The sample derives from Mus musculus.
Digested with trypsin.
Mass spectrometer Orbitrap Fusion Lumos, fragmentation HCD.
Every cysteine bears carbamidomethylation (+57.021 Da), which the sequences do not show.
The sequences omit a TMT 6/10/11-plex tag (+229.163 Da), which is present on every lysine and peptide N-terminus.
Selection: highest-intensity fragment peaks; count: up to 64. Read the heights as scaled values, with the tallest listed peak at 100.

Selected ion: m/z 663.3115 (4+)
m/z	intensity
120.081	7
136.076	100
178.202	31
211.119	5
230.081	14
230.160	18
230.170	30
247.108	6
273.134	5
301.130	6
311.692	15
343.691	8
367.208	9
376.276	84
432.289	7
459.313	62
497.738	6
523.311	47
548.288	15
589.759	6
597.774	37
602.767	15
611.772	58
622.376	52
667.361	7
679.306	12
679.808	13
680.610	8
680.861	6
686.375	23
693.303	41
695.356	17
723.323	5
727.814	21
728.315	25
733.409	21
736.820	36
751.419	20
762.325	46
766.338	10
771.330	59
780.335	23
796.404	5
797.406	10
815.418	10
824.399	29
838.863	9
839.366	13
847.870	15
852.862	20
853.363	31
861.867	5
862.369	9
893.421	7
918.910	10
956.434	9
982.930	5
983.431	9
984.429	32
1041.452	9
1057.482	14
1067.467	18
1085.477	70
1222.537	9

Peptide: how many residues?
18 residues in total.

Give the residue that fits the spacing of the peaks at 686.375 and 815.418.
The two peaks differ by 129.043; this matches glutamate (E), residue mass 129.043.

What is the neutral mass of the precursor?
It is 2649.217 Da, since (m/z − 1.00728) × 4 gives that value.

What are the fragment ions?
376.276 = y1, 523.311 = y2, 686.375 = y3, 343.691 = y3++, 815.418 = y4, 548.288 = b4, 695.356 = b5, 824.399 = b6, 984.429 = b7, 1085.477 = b8, 1222.537 = b9, 611.772 = b9++, 693.303 = b10++, 736.820 = b11++, 780.335 = b12++, 861.867 = b13++, 982.930 = b15++, 459.313 = y2-CH4SO, 622.376 = y3-CH4SO, 311.692 = y3-CH4SO++, 751.419 = y4-CH4SO, 797.406 = y4-H2O, 1067.467 = b8-H2O, 602.767 = b9-H2O++, 727.814 = b11-H2O++, 771.330 = b12-H2O++, 852.862 = b13-H2O++, 667.361 = a5, 796.404 = a6, 956.434 = a7, 1057.482 = a8, 273.134 = internal HY-CO, 301.130 = internal HY, 120.081 = imm. F, 136.076 = imm. Y, 230.170 = cleaved tag, 728.315 = b11-H2O++ iso1, 853.363 = b13-H2O++ iso1, 862.369 = b13++ iso1, 983.431 = b15++ iso1

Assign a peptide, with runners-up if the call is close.
GSSSFECTHYSSYLEYM[Oxidation]K (0.99)

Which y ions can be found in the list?
y1, y2, y3 and y4.